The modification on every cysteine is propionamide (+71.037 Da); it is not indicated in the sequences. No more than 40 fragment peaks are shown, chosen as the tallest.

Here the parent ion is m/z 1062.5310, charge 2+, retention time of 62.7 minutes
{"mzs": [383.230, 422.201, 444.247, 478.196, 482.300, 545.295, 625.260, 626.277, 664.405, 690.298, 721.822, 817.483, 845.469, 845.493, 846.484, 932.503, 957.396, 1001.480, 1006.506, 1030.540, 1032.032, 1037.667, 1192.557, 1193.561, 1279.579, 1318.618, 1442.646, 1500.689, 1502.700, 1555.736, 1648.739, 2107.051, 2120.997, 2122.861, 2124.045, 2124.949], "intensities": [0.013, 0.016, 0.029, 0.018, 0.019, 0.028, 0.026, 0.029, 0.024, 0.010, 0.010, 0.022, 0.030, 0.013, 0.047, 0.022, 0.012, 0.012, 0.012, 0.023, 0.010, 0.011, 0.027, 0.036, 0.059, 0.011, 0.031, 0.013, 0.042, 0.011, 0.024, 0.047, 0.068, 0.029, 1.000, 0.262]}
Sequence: LPTAVSLYSPTDEQSIM[Oxidation]QK
Probability: 90%
Not ruled out: none close
Modified residues: oxidation on M17
Molecular formula: C92H150N22O33S
Precursor error: +0.9 ppm
Backbone bonds with an ion: 7 of 18
Protein: Protein piccolo (PCLO, Q9Y6V0)
Residues: 1886-1904
Protein's organism: Homo sapiens
Observed mass: 2123.047 Da
Order not shown by the fragments: L1-A4, P10-I16, M17-K19
Peaks accounted for:
422.201	y3
1192.557	y10
1279.579	y11
1442.646	y12
721.822	y12²⁺
1555.736	y13
383.230	b4
482.300	b5
845.469	b8
932.503	b9
664.405	b7-H2O
817.483	a8
2124.045	prec
1193.561	y10 M+1

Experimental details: This one is from Homo sapiens. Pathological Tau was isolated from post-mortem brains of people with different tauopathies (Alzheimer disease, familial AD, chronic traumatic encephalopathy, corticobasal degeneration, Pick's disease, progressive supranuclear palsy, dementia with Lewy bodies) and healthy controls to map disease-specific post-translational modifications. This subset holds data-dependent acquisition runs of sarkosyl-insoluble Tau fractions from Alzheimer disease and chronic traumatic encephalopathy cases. Experimental condition: material: cerebral cortex; clinical group: chronic traumatic encephalopathy; extract: sarkosyl-insoluble fraction. The protease here was trypsin. The instrument was timsTOF Pro.